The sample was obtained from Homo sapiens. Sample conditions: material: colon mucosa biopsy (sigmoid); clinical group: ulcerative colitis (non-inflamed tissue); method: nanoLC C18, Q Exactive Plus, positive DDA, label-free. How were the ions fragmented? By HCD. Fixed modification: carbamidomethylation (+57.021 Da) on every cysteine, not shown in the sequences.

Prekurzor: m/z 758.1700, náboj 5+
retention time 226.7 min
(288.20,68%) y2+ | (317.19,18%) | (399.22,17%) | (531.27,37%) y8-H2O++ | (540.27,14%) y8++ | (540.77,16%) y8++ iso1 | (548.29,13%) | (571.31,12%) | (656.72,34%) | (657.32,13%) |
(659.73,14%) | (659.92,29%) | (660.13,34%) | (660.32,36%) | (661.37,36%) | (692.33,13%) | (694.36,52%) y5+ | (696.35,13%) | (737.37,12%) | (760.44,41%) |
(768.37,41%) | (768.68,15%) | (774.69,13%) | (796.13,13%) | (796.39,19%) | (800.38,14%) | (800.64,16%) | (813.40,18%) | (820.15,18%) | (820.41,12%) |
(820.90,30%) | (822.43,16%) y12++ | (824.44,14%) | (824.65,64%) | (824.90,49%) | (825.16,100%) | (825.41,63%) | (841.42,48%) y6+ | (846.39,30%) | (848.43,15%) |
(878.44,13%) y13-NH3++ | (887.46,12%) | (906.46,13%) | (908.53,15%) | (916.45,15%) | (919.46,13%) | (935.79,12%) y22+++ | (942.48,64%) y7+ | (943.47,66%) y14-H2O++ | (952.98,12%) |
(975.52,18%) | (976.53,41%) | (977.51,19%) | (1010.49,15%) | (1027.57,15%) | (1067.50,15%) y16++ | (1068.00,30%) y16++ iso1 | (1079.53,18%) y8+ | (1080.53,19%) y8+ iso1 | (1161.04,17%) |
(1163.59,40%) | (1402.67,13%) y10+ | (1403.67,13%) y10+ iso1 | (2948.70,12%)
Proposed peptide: TLKYPIEHGIVTN(deam)WDDMEKIWHHTFYNELR
Confidence: more likely than not, 65%
Other candidates: TLKYPIEHGIVTNWDDMEKIWHHTFYNELR with an M+1 precursor, less likely, 25%
Either deamidation, or the instrument picked a heavier isotope.